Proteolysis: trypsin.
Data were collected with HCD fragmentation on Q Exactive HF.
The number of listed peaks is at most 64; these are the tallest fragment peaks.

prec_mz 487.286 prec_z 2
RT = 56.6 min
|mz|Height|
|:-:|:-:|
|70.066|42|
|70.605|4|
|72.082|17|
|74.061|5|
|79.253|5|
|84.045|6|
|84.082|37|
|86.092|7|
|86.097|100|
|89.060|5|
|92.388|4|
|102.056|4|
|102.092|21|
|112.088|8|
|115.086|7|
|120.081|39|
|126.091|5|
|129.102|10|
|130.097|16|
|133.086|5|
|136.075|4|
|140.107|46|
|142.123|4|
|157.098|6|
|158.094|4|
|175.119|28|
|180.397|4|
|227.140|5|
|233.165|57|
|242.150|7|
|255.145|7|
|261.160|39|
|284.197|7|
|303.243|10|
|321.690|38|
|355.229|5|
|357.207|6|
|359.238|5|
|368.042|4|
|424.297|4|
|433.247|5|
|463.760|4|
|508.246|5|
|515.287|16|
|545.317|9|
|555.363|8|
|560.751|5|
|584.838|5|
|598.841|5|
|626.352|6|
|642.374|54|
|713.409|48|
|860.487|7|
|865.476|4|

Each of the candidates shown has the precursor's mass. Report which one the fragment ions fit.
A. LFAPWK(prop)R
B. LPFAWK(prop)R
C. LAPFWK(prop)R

A, LFAPWK(prop)R. The matched b and y ions number 9 for A, 4 for B and 4 for C.

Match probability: 90%
Ion assignments:
* 70.066 = P immonium
* 86.097 = L/I immonium
* 112.088 = R-NH3 immonium
* 120.081 = F immonium
* 158.094 = y1-NH3
* 175.119 = y1
* 233.165 = a2
* 261.160 = b2
* 321.690 = y4²⁺
* 357.207 = y5²⁺
* 359.238 = y2
* 545.317 = y3
* 642.374 = y4
* 713.409 = y5
* 860.487 = y6